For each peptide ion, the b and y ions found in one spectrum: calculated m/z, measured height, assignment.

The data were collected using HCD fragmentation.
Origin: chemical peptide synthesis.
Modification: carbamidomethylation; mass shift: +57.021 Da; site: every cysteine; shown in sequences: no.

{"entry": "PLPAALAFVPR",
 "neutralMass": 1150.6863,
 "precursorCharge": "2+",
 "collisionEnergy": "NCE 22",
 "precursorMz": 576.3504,
 "masses": [211.14,272.17,371.24,379.23,450.27,471.28,518.31,527.82,563.36,589.35,634.39,702.43,773.47,781.46,844.50,880.53,941.56],
 "heights": [20,4,2,2,4,100,7,3,4,9,3,6,5,1,2,2,39],
 "assignment": ["b2","y2","y3","b4","b5","y9 2+","y4","y10 2+","b6","y5","b7","y6","y7","b8","y8","b9","y9"]}

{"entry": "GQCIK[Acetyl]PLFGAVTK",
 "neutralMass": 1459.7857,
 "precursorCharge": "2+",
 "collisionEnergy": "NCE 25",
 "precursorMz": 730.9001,
 "masses": [147.11,186.09,248.16,346.12,347.23,459.20,475.29,501.80,558.34,622.36,629.31,638.36,702.39,735.44,832.49,839.44,986.51,1002.60,1114.57,1115.68,1213.64,1275.71],
 "heights": [2,10,4,27,3,10,8,3,1,7,23,58,2,2,100,2,3,46,2,19,2,18],
 "assignment": ["y1","b2","y2","b3","y3","b4","y5","y9 2+","y10 2+","y6","b5","y11 2+","y12 2+","y7","y8","b7","b8","y9","b10","y10","b11","y11"]}

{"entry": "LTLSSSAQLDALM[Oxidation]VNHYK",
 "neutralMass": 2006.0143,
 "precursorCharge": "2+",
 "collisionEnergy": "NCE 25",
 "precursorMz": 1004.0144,
 "masses": [215.14,310.18,415.26,447.24,561.28,660.36,753.37,788.41,796.89,807.38,840.41,896.95,901.50,920.47,930.96,947.47,991.50,1016.53,1106.53,1219.61,1347.67,1418.71,1505.74,1560.79,1592.77,1679.81],
 "heights": [20,24,28,28,48,40,12,28,36,48,60,88,12,32,12,12,52,16,100,88,68,48,40,8,36,40],
 "assignment": ["b2","y2","b4","y3","y4","b7","y13 2+","b8","y14 2+","y6","y15 2+","y16 2+","b9","y7","b17 2+","y17 2+","y8","b10","y9","y10","y11","y12","y13","b15","y14","y15"]}

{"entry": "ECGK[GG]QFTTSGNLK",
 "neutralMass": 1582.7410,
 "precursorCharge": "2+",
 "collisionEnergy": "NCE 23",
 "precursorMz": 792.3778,
 "masses": [147.11,260.20,290.08,374.24,431.26,518.29,589.24,619.34,647.84,717.30,720.39,727.86,864.37,867.46,965.41,995.52,1294.68],
 "heights": [19,15,30,16,27,43,18,72,74,17,77,42,26,95,14,100,55],
 "assignment": ["y1","y2","b2","y3","y4","y5","b4","y6","y11 2+","b5","y7","y12 2+","b6","y8","b7","y9","y11"]}

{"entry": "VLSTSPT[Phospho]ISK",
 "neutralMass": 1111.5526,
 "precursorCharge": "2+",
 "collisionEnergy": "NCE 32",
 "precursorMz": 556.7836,
 "masses": [147.11,213.16,234.14,300.19,313.15,347.23,625.30,712.33,813.38,900.41,1013.49],
 "heights": [22,62,9,8,5,10,16,19,18,100,12],
 "assignment": ["y1","b2","y2","b3","y5 2+","y3","y5","y6","y7","y8","y9"]}

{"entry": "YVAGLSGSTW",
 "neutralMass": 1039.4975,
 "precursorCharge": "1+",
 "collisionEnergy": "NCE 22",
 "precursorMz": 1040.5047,
 "masses": [205.10,263.14,306.14,334.18,391.20,393.18,450.20,504.28,537.23,591.31,648.34,650.31,707.34,735.37,778.37,836.41,877.44],
 "heights": [3,2,6,3,12,4,4,43,53,45,33,18,64,61,100,67,4],
 "assignment": ["y1","b2","y2","b3","b4","y3","y4","b5","y5","b6","b7","y6","y7","b8","y8","b9","y9"]}

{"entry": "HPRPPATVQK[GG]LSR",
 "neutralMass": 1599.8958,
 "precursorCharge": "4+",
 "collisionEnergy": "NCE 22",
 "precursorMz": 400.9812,
 "masses": [175.12,262.15,293.17,309.19,373.22,375.24,379.21,391.22,409.56,428.74,447.26,488.62,492.77,585.33,613.84,617.37,745.43,856.48],
 "heights": [14,89,5,14,11,100,23,4,36,45,21,47,54,9,10,34,7,7],
 "assignment": ["y1","y2","b5 2+","y4 2+","y5 2+","y3","b7 2+","b3","b10 3+","b8 2+","b11 3+","y12 3+","b9 2+","b5","b10 2+","y4","y5","b8"]}

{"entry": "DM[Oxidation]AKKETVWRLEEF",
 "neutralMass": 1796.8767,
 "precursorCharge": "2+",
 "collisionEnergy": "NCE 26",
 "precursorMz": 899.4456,
 "masses": [166.09,263.07,334.11,462.20,590.30,631.32,687.86,693.36,719.34,732.90,752.38,768.41,816.91,820.39,841.93,879.44,919.46,978.50,1079.55,1208.59,1336.69],
 "heights": [9,49,45,13,22,20,13,35,16,36,38,45,100,13,100,44,20,24,45,64,73],
 "assignment": ["y1","b2","b3","b4","b5","b10 2+","b11 2+","y5","b6","y11 2+","b12 2+","y12 2+","b13 2+","b7","y13 2+","y6","b8","y7","y8","y9","y10"]}

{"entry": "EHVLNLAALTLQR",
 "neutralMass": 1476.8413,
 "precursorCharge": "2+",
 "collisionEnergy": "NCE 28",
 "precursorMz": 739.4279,
 "masses": [175.12,267.11,303.18,366.18,416.26,479.26,517.31,593.30,630.39,674.91,701.43,706.39,772.47,777.43,848.46,885.55,961.55,999.59,1112.68,1211.75],
 "heights": [8,97,6,100,7,19,22,15,18,15,40,22,75,11,7,35,6,68,82,49],
 "assignment": ["y1","b2","y2","b3","y3","b4","y4","b5","y5","y12 2+","y6","b6","y7","b7","b8","y8","b9","y9","y10","y11"]}